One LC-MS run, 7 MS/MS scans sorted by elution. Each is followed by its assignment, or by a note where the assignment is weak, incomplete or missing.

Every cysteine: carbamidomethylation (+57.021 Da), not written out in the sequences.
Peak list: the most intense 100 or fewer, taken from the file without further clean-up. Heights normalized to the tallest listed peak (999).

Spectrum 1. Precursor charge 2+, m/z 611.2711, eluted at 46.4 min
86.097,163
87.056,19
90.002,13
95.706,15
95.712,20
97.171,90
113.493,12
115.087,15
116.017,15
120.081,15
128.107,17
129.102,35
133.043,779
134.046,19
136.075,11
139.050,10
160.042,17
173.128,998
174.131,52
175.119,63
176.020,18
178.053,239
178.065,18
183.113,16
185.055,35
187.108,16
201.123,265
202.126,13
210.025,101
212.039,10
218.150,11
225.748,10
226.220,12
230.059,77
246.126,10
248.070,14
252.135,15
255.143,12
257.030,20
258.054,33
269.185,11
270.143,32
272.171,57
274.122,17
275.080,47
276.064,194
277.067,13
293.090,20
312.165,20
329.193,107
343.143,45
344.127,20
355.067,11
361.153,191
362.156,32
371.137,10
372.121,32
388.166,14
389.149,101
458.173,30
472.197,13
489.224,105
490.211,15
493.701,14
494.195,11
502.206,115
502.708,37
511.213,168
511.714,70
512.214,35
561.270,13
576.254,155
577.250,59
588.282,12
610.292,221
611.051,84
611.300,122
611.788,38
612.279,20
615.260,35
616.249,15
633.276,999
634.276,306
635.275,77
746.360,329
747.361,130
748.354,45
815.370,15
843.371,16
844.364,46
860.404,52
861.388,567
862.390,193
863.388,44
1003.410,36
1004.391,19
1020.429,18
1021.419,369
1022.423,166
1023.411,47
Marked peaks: 175.119 [y1]; 272.171 [y2]; 329.193 [y3]; 489.224 [y4]; 576.254 [y5]; 633.276 [y6]; 746.360 [y7]; 861.388 [y8]; 1021.419 [y9]; 511.213 [y9^2+]; 201.123 [b2]; 361.153 [b3]; 255.143 [y2-NH3]; 312.165 [y3-NH3]; 472.197 [y4-NH3]; 616.249 [y6-NH3]; 843.371 [y8-H2O]; 844.364 [y8-NH3]; 1003.410 [y9-H2O]; 1004.391 [y9-NH3]; 502.206 [y9-H2O^2+]; 183.113 [b2-H2O]; 343.143 [b3-H2O]; 458.173 [b4-H2O]; 173.128 [a2]; 230.059 [int(SC-H2O)]; 246.126 [int(LC-CO)]; 248.070 [int(SC)]; 274.122 [int(LC)]; 276.064 [int(CN[Deamidated])]; 389.149 [int(LCN[Deamidated])]; 86.097 [L/I immonium]; 133.043 [C(cam) immonium]; 134.046 [C(cam) immonium iso1]; 174.131 [a2 iso1]; 202.126 [b2 iso1]; 277.067 [int(CN[Deamidated]) iso1]; 362.156 [b3 iso1]; 502.708 [y9-H2O^2+ iso1]; 511.714 [y9^2+ iso1]; 512.214 [y9^2+ iso2]; 634.276 [y6 iso1]; 635.275 [y6 iso2]; 747.361 [y7 iso1]; 862.390 [y8 iso1]; 863.388 [y8 iso2]; 1022.423 [y9 iso1]
Leading candidate: SLCN[Deamidated]LGSCGPR
Reliability: 90%
Cleavages seen: 9 of 10; Protein's organism: Homo sapiens

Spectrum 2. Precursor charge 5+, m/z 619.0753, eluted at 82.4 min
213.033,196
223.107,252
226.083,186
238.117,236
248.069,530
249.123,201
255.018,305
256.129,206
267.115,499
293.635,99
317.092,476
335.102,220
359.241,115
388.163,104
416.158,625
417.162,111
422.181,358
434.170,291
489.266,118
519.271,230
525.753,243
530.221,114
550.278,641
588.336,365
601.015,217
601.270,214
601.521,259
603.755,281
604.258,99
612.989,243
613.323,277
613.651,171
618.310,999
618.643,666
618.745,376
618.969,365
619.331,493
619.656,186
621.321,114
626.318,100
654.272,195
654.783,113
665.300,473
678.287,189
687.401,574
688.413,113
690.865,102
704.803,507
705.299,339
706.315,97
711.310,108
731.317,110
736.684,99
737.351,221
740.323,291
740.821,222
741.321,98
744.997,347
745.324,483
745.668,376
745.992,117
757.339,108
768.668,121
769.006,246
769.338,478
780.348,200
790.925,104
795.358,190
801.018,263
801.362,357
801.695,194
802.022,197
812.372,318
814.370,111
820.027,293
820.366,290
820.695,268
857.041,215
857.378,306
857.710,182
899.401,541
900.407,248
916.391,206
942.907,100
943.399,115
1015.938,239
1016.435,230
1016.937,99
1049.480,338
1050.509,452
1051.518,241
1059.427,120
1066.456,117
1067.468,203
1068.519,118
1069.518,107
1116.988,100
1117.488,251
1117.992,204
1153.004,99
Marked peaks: 422.181 [y3]; 550.278 [y4]; 665.300 [y5]; 812.372 [y6]; 899.401 [y7]; 1059.427 [y8]; 530.221 [y8^2+]; 603.755 [y9^2+]; 654.272 [y10^2+]; 704.803 [y11^2+]; 740.323 [y12^2+]; 731.317 [y12-H2O^2+]; 238.117 [int(PTG-H2O)]; 256.129 [int(PTG)]; 317.092 [int(SCS-H2O)]; 335.102 [int(SCS)]; 434.170 [int(SCSV)]; 678.287 [int(PATTFC)]; 604.258 [y9^2+ iso1]; 705.299 [y11^2+ iso1]; 740.821 [y12^2+ iso1]; 741.321 [y12^2+ iso2]; 900.407 [y7 iso1]
Leading candidate: YCCALRSCSVPTGPATTFCSFDKSCR selected as M+3
Reliability: 90%
Cleavages seen: 10 of 25; Protein's organism: Homo sapiens

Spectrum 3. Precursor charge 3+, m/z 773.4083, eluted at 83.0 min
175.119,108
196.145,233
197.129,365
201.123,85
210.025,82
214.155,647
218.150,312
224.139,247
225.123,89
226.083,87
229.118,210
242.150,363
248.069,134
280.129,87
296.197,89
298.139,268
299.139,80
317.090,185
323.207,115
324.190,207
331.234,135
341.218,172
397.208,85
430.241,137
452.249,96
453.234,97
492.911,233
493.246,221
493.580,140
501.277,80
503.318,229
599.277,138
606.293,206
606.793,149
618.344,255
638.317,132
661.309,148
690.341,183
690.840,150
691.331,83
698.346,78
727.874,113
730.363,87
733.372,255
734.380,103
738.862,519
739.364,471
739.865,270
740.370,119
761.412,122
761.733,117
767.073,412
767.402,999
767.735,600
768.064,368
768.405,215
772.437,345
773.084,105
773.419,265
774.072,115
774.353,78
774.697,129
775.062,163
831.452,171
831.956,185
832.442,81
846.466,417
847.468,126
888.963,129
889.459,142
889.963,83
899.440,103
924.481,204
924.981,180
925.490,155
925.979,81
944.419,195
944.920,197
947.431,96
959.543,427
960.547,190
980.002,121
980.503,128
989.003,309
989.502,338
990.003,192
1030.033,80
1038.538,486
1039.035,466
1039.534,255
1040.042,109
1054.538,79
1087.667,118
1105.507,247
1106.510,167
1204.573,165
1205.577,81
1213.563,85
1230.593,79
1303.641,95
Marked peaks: 218.150 [y2]; 331.234 [y3]; 503.318 [y5]; 618.344 [y6]; 733.372 [y7]; 846.466 [y8]; 959.543 [y9]; 767.402 [y14^2+]; 831.452 [y15^2+]; 888.963 [y16^2+]; 924.481 [y17^2+]; 989.003 [y18^2+]; 1038.538 [y19^2+]; 242.150 [b2]; 341.218 [b3]; 1230.593 [b11]; 201.123 [y2-NH3]; 980.002 [y18-H2O^2+]; 1030.033 [y19-NH3^2+]; 224.139 [b2-H2O]; 225.123 [b2-NH3]; 323.207 [b3-H2O]; 324.190 [b3-NH3]; 452.249 [b4-H2O]; 453.234 [b4-NH3]; 638.317 [b6-H2O]; 1213.563 [b11-NH3]; 727.874 [b13-NH3^2+]; 899.440 [b16-NH3^2+]; 214.155 [a2]; 767.073 [parent-H2O^3+]; 229.118 [int(VE)]; 734.380 [y7 iso1]; 831.956 [y15^2+ iso1]; 847.468 [y8 iso1]; 889.459 [y16^2+ iso1]; 889.963 [y16^2+ iso2]; 924.981 [y17^2+ iso1]; 925.490 [y17^2+ iso2]; 960.547 [y9 iso1]; 980.503 [y18-H2O^2+ iso1]; 989.502 [y18^2+ iso1]; 990.003 [y18^2+ iso2]; 1039.035 [y19^2+ iso1]; 1039.534 [y19^2+ iso2]; 1040.042 [y19^2+ iso3]
Leading candidate: QLVEADKCGTQKLLDDATLAK selected as M+1
Reliability: 99%
Cleavages seen: 14 of 20

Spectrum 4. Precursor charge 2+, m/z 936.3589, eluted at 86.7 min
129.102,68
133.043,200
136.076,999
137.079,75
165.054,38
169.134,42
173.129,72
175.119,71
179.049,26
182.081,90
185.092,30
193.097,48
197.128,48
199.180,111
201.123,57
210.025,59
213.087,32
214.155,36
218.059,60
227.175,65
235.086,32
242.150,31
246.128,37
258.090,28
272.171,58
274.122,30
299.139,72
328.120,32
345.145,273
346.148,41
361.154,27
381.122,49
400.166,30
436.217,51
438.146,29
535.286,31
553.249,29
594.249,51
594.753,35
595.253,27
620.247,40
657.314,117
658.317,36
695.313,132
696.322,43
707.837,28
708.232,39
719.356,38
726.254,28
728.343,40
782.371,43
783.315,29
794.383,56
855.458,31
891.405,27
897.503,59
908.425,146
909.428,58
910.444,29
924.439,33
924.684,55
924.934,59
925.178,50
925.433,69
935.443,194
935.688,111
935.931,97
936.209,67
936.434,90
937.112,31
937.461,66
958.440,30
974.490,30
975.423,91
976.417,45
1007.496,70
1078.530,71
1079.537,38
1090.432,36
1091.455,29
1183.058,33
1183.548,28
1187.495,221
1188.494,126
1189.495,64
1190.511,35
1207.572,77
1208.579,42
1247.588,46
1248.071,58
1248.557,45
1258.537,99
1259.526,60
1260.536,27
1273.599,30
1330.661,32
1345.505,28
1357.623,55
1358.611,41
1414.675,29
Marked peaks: 182.081 [y1]; 345.145 [y2]; 201.123 [b2]; 361.154 [b3]; 400.166 [b4-H2O]; 620.247 [b6-H2O]; 783.315 [b7-H2O]; 1345.505 [b14-H2O]; 173.129 [a2]; 381.122 [int(CGY)]; 438.146 [int(CGYG)]; 133.043 [C(cam) immonium]; 136.076 [Y immonium]; 137.079 [Y immonium iso1]; 346.148 [y2 iso1]
Leading candidate: SLCGYGYGCGSGSGYYY selected as M+1
Reliability: 75%
Other possibilities: another sequence or form (prob. 25%)

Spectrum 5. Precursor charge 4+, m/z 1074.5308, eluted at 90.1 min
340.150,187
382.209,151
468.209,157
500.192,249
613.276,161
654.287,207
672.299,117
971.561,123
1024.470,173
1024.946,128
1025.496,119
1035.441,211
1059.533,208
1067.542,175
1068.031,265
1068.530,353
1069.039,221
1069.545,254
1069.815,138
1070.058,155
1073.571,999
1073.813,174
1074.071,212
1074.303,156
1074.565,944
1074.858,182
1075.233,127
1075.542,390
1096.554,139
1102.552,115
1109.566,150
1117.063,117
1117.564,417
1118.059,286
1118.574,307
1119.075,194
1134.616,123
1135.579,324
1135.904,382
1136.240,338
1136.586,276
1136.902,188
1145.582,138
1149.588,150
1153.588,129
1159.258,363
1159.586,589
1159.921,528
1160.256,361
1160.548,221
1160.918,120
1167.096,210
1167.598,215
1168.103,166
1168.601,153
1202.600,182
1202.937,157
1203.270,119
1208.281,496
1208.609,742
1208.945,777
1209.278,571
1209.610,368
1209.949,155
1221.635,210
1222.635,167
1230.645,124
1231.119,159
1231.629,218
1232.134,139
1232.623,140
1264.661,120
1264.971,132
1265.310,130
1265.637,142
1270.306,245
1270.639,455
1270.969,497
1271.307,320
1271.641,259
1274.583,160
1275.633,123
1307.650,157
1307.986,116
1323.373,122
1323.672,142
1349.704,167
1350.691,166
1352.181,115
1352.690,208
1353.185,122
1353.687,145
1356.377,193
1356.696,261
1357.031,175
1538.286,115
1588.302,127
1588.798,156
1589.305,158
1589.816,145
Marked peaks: 971.561 [y8]; 1275.633 [b10]; 1059.533 [b17^2+]; 1149.588 [b19-H2O^2+]
Leading candidate: REVEQWFATQTEELNKQVVSSSEQLQ[Deamidated]SCQAEIIELR selected as M+1
Reliability: 15%
Other possibilities: REVEQWFATQTEELN[Deamidated]KQVVSSSEQLQSCQAEIIELR selected as M+1 (prob. 10%); REVEQWFATQTEELNKQVVSSSEQ[Deamidated]LQSCQAEIIELR selected as M+1 (prob. 10%); REVEQWFATQTEELNKQVVSSSEQLQSCQAEIIELR selected as M+2 (prob. 10%); another sequence or form (prob. 55%)

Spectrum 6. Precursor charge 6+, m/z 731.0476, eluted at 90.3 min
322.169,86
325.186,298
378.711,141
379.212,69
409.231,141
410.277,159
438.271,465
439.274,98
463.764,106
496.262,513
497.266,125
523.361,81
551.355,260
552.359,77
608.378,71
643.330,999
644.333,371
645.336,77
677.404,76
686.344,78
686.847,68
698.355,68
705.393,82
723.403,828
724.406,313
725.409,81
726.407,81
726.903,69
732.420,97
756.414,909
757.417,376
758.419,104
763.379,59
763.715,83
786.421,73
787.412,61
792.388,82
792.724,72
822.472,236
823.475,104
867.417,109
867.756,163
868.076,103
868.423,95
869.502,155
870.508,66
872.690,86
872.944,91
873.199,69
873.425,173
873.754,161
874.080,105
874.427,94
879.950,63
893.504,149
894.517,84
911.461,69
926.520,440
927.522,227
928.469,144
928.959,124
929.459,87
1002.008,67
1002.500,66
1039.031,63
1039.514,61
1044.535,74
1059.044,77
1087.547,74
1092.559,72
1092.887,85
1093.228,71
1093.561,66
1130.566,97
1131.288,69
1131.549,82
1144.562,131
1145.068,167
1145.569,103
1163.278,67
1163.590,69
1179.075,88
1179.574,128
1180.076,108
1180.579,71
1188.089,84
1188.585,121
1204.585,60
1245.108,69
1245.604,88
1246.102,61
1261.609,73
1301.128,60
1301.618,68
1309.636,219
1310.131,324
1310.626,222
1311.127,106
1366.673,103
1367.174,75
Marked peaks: 409.231 [y3]; 496.262 [y4]; 643.330 [y5]; 322.169 [y5^2+]; 756.414 [y6]; 378.711 [y6^2+]; 869.502 [y7]; 926.520 [y8]; 463.764 [y8^2+]; 686.344 [y12^2+]; 1092.559 [y28^3+]; 1130.566 [y29^3+]; 325.186 [b4]; 438.271 [b5]; 551.355 [b6]; 608.378 [b7]; 723.403 [b8]; 822.472 [b9]; 893.504 [b10]; 705.393 [b8-H2O]; 410.277 [a5]; 523.361 [a6]; 379.212 [y6^2+ iso1]; 439.274 [b5 iso1]; 497.266 [y4 iso1]; 552.359 [b6 iso1]; 644.333 [y5 iso1]; 645.336 [y5 iso2]; 686.847 [y12^2+ iso1]; 724.406 [b8 iso1]; 725.409 [b8 iso2]; 757.417 [y6 iso1]; 758.419 [y6 iso2]; 823.475 [b9 iso1]; 870.508 [y7 iso1]; 927.522 [y8 iso1]; 1092.887 [y28^3+ iso1]; 1093.228 [y28^3+ iso2]; 1093.561 [y28^3+ iso3]
Leading candidate: PGGLLLGDVAPNFEANTTVGRIRFHDFLGDSWGILFSHPR selected as M+2
Reliability: 75%
Other possibilities: PGGLLLGDVAPNFEAN[Deamidated]TTVGRIRFHDFLGDSWGILFSHPR selected as M+1 (prob. 10%); PGGLLLGDVAPN[Deamidated]FEANTTVGRIRFHDFLGDSWGILFSHPR selected as M+1 (prob. 10%)
Protein's organism: Homo sapiens

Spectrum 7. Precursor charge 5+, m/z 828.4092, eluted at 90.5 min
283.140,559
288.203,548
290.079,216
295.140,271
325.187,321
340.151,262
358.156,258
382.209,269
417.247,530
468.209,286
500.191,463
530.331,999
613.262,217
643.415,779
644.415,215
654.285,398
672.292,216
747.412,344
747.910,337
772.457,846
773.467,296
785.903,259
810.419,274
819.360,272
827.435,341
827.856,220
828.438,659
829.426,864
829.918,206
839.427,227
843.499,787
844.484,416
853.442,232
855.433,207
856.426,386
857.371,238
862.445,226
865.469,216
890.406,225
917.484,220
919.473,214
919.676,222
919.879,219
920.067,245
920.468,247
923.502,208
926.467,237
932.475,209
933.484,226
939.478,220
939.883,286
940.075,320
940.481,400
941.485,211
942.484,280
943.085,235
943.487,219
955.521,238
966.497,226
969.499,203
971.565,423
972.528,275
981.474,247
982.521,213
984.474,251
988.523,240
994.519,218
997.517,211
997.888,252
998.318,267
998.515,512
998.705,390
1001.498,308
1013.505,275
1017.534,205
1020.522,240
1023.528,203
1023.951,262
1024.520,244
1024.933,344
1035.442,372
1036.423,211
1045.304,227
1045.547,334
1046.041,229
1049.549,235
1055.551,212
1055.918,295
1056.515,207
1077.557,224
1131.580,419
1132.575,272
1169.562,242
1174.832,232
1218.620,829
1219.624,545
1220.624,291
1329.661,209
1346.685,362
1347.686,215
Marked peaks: 288.203 [y2]; 417.247 [y3]; 530.331 [y4]; 643.415 [y5]; 772.457 [y6]; 843.499 [y7]; 971.565 [y8]; 1131.580 [y9]; 1218.620 [y10]; 1346.685 [y11]; 358.156 [b3]; 672.292 [b5]; 819.360 [b6]; 890.406 [b7]; 981.474 [b16^2+]; 1329.661 [y11-NH3]; 785.903 [y13-NH3^2+]; 340.151 [b3-H2O]; 468.209 [b4-H2O]; 654.285 [b5-H2O]; 644.415 [y5 iso1]; 773.467 [y6 iso1]; 1132.575 [y9 iso1]; 1219.624 [y10 iso1]; 1220.624 [y10 iso2]; 1347.686 [y11 iso1]
Leading candidate: EVEQWFATQTEELNKQVVSSSEQLQSCQAEIIELR selected as M+1
Reliability: 90%
Cleavages seen: 15 of 34; Protein's organism: Homo sapiens

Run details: The material is from Homo sapiens. Single hairs solubilised by ultrasonication in DTT/ammonium bicarbonate/sodium dodecanoate, alkylated, detergent removed by ethyl acetate extraction, spin-filter concentrated, trypsin digested; nano-LC C18 107-min gradient, Q Exactive Plus, positive mode, data-dependent top-10 HCD. Sample details: material: hair. The proteins had been digested by trypsin. The experiment used HCD for fragmentation.